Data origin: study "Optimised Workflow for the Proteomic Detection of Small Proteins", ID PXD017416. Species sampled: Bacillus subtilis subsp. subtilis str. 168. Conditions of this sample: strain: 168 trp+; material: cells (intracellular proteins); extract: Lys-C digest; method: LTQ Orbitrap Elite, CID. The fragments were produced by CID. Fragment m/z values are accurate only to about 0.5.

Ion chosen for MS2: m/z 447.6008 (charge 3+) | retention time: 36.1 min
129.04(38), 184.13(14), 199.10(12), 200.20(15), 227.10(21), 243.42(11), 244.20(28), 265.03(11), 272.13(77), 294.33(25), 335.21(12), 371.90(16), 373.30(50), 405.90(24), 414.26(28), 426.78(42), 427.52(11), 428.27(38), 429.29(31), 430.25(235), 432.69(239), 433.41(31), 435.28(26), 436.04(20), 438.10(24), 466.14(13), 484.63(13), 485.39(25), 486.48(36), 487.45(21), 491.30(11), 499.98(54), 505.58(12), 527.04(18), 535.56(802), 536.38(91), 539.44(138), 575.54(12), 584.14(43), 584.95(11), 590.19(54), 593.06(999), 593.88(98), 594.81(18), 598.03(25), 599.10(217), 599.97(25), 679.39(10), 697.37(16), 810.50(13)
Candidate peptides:
1) [Carbamidomethyl]-VDAERNLLLIK [80%]
Neutral mass: 1339.781 Da
Peak annotations: 272.13 b2+, 373.30 y3+, 428.27 b7++, 435.28 y7++, 486.48 y4+, 499.98 y8++, 535.56 y9++, 593.06 y10++, 598.03 b10++